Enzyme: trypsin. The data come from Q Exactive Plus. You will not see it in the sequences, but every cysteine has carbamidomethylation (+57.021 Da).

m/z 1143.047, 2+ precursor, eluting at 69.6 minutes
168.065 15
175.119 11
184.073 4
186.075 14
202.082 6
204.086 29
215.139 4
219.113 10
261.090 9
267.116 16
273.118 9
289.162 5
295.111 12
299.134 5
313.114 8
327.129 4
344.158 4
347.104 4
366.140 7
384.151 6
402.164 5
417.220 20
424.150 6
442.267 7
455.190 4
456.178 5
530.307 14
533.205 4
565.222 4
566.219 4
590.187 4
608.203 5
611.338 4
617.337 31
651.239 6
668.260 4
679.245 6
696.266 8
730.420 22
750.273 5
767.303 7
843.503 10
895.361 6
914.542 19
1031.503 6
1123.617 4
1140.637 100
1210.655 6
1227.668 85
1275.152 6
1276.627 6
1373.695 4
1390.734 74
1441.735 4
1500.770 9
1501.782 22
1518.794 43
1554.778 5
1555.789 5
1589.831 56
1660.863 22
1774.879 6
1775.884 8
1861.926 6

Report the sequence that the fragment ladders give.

At charge 2+, a precursor m/z of 1143.047 gives a neutral mass of 2284.079 Da.

Reading the y ions from the C-terminus, with water plus a proton (19.018) as the start:
y1 175.119: +156.101 = R
y2 289.162: +114.043 = N
y3 417.220: +128.058 = Q
y4 530.307: +113.087 = L/I
y5 617.337: +87.030 = S
y6 730.420: +113.083 = L/I
y7 843.503: +113.083 = L/I
y8 914.542: +71.039 = A
y10 1140.637: +226.095 = possibly E + P (order not shown)
y11 1227.668: +87.031 = S
y12 1390.734: +163.066 = Y
y13 1518.794: +128.060 = Q
y14 1589.831: +71.037 = A
y15 1660.863: +71.032 = A
y17 1861.926: +201.063 = possibly N + S (order not shown)
The gap from the last y ion to the whole peptide (MH+) is 423.16, which corresponds to residues not identified by this step

Start at 1.007 (a proton) and follow the b series from the N-terminus:
b2 295.111: +294.104 = possibly F + M(+15.99), or M + Y (order not shown)
b3 424.150: +129.039 = E
b? 696.266: +272.116 = residues not identified by this step
b? 767.303: +71.037 = A
b? 895.361: +128.058 = Q

Sequence with mass gaps: {294.104}E{201.063}AAQYS{226.095}ALLSLQNR. I and L are not distinguished.

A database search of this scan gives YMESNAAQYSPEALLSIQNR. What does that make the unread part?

294.104 Da is YM, whose residues add up to 294.104.
201.063 Da is SN, whose residues add up to 201.075.
226.095 Da is PE, whose residues add up to 226.095.
The whole peptide comes to 2284.079 Da, against 2284.079 measured.

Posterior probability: 99%
Peak identities: 1140.64 is y10 | 1227.67 is y11 | 1390.73 is y12 | 1589.83 is y14 | 1518.79 is y13 | 617.34 is y5 | 730.42 is y6 | 1660.86 is y15 | 417.22 is y3 | 914.54 is y8 | 267.12 is a2 | 530.31 is y4 | 295.11 is b2 | 175.12 is y1 | 843.50 is y7 | 273.12 is SNA internal | 1500.77 is y13-H2O | 261.09 is ME internal | 696.27 is b6 | 442.27 is LSIQ internal | 767.30 is b7 | 1861.93 is y17 | 202.08 is SN internal | 679.25 is b6-NH3 | 895.36 is b8 | 424.15 is b3 | 289.16 is y2 | 402.16 is ESNA internal | 750.27 is b7-NH3 | 608.20 is b5-NH3 | 184.07 is SN-H2O internal | 344.16 is SNAA internal | 1123.62 is y10-NH3 | 1373.70 is y12-NH3 | 611.34 is PEALLS internal